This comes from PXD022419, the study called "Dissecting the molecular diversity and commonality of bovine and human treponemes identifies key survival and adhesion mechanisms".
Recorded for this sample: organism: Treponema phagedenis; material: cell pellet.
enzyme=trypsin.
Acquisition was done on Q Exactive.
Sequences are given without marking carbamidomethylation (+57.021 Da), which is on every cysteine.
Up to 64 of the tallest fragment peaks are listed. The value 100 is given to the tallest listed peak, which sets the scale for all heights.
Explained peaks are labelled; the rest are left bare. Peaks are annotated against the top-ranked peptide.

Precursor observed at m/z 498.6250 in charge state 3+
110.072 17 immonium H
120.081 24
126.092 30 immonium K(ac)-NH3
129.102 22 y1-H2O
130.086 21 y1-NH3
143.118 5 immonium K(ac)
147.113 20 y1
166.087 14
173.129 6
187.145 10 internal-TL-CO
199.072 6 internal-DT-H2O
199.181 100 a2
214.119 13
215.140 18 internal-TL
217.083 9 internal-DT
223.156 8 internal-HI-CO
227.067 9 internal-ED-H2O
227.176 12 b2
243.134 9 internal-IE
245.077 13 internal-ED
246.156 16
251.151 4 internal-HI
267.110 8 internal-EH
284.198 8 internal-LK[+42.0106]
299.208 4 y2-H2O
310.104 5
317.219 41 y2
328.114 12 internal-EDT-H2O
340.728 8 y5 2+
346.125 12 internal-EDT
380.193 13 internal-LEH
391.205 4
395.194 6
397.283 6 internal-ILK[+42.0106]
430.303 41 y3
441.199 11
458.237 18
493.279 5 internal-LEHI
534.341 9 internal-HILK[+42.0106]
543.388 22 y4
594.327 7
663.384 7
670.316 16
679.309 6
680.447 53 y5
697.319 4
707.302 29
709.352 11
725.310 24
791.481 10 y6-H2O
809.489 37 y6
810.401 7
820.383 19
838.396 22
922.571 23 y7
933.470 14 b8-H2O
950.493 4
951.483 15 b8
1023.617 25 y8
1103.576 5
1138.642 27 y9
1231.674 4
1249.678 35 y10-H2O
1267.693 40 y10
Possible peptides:
- LIEDTLEHILK[+42.0106]K (90%)
Modifications: acetylation on K11
Monoisotopic mass: 1492.8501 Da
Mass error: +2.1 ppm
Share of listed intensity explained: 73%
Bonds covered: 10 of 11
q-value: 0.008